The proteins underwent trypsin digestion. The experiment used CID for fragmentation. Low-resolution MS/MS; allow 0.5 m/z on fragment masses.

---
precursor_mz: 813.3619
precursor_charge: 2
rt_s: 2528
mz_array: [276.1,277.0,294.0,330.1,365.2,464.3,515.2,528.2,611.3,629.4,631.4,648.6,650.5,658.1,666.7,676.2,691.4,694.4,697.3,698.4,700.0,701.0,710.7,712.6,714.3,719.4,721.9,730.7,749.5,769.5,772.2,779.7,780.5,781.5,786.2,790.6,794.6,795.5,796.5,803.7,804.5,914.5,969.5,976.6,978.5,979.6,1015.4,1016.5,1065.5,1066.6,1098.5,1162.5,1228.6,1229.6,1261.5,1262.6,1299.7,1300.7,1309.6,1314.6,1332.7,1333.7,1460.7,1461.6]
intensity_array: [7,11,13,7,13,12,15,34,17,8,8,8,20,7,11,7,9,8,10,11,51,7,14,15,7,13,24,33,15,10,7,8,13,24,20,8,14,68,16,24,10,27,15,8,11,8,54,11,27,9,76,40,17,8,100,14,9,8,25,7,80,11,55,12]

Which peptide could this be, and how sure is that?
STQFFTKEEYAQM[+15.9949]
Certainty: 0.99

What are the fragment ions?
y2-H2O (276.1); y2 (294.0); y3 (365.2); b4 (464.3); y4 (528.2); b5 (611.3); b10²⁺ (631.4); b6-H2O (694.4); y11²⁺ (719.4); b12²⁺ (730.7); y6 (786.2); precursor-H2O²⁺ (804.5); y7 (914.5); b8 (969.5); y8 (1015.4); y8 iso1 (1016.5); b9 (1098.5); y9 (1162.5); b10 (1261.5); b10 iso1 (1262.6); y10 (1309.6); b11-H2O (1314.6); b11 (1332.7); b11 iso1 (1333.7); b12 (1460.7); b12 iso1 (1461.6)

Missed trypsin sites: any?
Count: 1. Location: after K7.

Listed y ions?
y2, y3, y4, y6, y7, y8, y9, y10 and y11.

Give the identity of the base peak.
The signal at m/z 1261.5 is annotated b10: the first 10 residues (STQFFTKEEY), charge 1+.